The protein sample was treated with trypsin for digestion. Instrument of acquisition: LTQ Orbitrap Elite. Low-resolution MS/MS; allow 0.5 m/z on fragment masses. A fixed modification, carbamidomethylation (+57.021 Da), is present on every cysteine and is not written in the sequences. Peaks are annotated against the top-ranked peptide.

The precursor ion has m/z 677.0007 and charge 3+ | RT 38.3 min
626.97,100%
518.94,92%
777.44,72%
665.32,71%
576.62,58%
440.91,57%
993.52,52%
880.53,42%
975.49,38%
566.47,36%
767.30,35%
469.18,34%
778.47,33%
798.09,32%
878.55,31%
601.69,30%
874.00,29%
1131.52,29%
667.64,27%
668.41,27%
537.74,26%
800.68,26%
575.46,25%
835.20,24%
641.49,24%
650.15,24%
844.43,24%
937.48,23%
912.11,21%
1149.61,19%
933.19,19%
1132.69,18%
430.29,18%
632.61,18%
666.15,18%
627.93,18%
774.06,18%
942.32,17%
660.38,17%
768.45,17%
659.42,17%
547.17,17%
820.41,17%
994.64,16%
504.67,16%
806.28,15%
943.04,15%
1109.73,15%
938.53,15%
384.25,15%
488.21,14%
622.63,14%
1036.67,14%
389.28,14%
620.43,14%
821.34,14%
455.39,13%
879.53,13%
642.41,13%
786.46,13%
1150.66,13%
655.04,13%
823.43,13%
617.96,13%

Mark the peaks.
ion	m/z
y4	430.29
y7	777.44
y8	878.55
y9	993.52
y10(2+)	547.17
y11	1149.61
y11(2+)	575.46
b5	620.43
b6	767.30
b6(2+)	384.25
b7	880.53
b7(2+)	440.91
b8	937.48
b8(2+)	469.18
b9	1036.67
b9(2+)	518.94
b10(2+)	576.62
b11(2+)	626.97
b14(2+)	800.68
b17(2+)	942.32
y15(2+) or b15-H2O(2+)	835.20
b6 isotope	768.45
y7 isotope	778.47
y8 isotope	879.53
b8 isotope	938.53
y9 isotope	994.64
y11 isotope	1150.66

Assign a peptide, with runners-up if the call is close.
RM(+15.99)GVCFIGVDTPYSSPVK
ID confidence: firm
Lower-ranked matches: n/a

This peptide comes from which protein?
Ribosomal protein L11, putative (30M24.135, Q586R9), residues 186 to 203.

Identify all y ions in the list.
y4, y7, y8, y9, y10 and y11.

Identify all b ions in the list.
b5, b6, b7, b8, b9, b10, b11, b14 and b17.

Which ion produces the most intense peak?
The ion b11(2+) accounts for m/z 626.97: the first 11 residues (RMGVCFIGVDT), charge 2+.